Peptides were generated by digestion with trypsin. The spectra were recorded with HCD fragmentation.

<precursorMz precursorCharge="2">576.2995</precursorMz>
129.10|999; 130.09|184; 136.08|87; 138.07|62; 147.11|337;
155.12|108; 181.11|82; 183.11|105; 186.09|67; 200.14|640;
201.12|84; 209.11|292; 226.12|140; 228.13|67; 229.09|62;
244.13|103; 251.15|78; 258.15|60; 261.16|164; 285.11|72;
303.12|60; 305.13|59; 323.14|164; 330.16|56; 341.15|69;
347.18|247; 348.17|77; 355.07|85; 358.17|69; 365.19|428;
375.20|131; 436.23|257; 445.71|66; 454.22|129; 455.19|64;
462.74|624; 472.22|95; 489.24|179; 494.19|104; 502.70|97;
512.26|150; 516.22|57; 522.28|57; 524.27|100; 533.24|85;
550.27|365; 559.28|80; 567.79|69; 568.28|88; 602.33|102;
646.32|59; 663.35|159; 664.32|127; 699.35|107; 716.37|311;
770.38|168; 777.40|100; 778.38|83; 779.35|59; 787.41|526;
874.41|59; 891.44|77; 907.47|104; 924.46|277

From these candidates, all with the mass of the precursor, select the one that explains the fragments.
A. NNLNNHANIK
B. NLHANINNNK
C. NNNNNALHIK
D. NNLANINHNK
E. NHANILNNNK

B, namely NLHANINNNK. Count of matched b and y ions: 2 for A, 16 for B, 2 for C, 5 for D and 10 for E.

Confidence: 0.99
Marked peaks:
y1 +K 147.11
y2 +N 261.16
y3 +N 375.20
y4 +N 489.24
y5 +I 602.33
y6 +N 716.37
y7 +A 787.41
y8 +H 924.46
y8²⁺ 462.74
b2 +NL 228.13
b3 +H 365.19
b4 +A 436.23
b5 +N 550.27
b6 +I 663.35
b7 +N 777.40
b8 +N 891.44
y1-H2O 129.10
y1-NH3 130.09
y2-NH3 244.13
y3-NH3 358.17
y4-NH3 472.22
y6-NH3 699.35
y7-NH3 770.38
y8-NH3²⁺ 454.22
b3-H2O 347.18
b5-NH3 533.24
b6-NH3 646.32
b8-NH3 874.41
a2 200.14
a5 522.28
parent-NH3²⁺ 567.79
internal HA-CO 181.11
internal AN 186.09
internal HA 209.11
internal NN 229.09
internal LH 251.15
parent-NH3²⁺ isotope 568.28